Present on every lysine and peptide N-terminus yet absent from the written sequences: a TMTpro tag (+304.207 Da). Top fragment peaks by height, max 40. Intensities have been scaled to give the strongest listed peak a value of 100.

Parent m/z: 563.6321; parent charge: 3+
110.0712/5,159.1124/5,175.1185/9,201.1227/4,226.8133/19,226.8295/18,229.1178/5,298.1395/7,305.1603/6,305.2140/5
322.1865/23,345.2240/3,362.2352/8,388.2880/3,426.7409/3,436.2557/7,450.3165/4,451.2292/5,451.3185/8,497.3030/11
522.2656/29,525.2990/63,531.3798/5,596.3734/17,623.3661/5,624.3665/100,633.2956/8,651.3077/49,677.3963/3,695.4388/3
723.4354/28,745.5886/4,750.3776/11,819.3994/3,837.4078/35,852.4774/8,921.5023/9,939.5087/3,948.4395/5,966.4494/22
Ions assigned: y1 +R (175.1185); y2 +F (322.1865); y3 +E (451.2292); y4 +A (522.2656); y5 +E (651.3077); y6 +V (750.3776); y7 +S (837.4078); y8 +E (966.4494); b1 +G (362.2352); b2 +Y (525.2990); b3 +V (624.3665); b4 +V (723.4354); b5 +E (852.4774); b6 +S (939.5087); y2-NH3 (305.1603); y5-H2O (633.2956); y7-H2O (819.3994); y8-H2O (948.4395); b6-H2O (921.5023); a2 (497.3030); a3 (596.3734); a4 (695.4388); internal VE-CO (201.1227); internal VE (229.1178); cleaved tag (305.2140)
Proposed sequence: GYVVESVEAEFR
Probability correct: 99%
Close rivals: none in contention
Modifications: only the fixed ones | Chemical formula: C70[13C]7H118N16[15N]2O24 | Calculated mass: 1687.8742 Da | Mass error: +0.2 ppm | Bond coverage: 11 of 11 | From protein: Uncharacterized protein (Bd3701, Q6MH57) | Location: 115-126 | Neutral mass: 1687.874 Da

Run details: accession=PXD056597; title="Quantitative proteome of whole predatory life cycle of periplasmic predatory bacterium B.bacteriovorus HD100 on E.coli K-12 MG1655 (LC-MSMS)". This one is from Bdellovibrio bacteriovorus HD100. Recorded for this sample: strain: HD100 and K-12 MG1655; material: cell pellet; genotype: wild type; medium: Ca/HEPES buffer. The proteins underwent trypsin digestion. The data come from Orbitrap Fusion Lumos.